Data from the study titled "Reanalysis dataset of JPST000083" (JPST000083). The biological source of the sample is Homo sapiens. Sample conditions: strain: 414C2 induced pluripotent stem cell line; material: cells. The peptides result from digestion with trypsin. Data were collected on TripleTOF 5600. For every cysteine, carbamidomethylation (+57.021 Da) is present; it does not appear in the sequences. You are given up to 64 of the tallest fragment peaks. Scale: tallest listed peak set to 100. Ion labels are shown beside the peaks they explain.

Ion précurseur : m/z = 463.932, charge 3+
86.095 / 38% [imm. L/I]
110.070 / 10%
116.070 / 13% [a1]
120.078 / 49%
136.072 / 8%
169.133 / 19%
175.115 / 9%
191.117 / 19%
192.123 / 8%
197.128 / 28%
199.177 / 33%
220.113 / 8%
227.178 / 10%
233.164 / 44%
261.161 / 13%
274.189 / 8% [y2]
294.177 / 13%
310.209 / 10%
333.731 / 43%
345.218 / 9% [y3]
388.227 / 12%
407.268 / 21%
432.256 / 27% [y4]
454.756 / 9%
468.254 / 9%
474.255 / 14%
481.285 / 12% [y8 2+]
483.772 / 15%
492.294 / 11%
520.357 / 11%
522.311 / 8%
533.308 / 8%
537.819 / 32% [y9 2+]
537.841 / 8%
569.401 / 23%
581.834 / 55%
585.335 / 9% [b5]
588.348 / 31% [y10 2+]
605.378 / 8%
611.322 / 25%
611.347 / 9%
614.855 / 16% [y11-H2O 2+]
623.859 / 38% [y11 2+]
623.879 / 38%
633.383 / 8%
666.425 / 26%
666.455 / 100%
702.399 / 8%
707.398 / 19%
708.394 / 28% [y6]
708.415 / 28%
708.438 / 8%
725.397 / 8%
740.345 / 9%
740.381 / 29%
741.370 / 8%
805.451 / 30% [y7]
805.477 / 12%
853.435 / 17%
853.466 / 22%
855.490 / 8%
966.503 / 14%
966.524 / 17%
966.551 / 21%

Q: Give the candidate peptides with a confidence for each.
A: (ac)-TATLRPYLSAVR (0.99)

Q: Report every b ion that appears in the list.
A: b5.

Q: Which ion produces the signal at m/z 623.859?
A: m/z 623.859 is y11 2+: the last 11 residues (ATLRPYLSAVR), charge 2+.